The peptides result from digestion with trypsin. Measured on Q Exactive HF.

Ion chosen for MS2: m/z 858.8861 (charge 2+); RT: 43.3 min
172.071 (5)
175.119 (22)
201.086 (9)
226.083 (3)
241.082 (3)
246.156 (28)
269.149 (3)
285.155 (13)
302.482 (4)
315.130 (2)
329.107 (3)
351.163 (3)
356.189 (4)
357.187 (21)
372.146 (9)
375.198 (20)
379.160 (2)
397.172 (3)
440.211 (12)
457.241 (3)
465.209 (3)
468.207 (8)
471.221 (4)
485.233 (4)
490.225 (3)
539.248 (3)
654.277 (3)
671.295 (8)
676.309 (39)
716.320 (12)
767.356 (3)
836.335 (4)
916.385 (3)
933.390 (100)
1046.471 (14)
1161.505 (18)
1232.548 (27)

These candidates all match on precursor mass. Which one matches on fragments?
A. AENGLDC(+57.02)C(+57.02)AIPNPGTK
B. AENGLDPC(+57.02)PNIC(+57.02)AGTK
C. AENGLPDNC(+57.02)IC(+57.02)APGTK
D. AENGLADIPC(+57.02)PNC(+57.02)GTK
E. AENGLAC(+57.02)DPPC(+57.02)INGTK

Candidate D, AENGLADIPC(+57.02)PNC(+57.02)GTK.

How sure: high, 99%
Peak identities: int NG 172.071, b2 201.086, int NGL 285.155, b3 315.130, int NGLA 356.189, b4 372.146, a5 457.241, y4 465.209, b5-NH3 468.207, b5 485.233, b6-NH3 539.248, b7-NH3 654.277, b7 671.295, y6 676.309, b8-NH3 767.356, y7 836.335, y8 933.390, y9 1046.471, y10 1161.505, y11 1232.548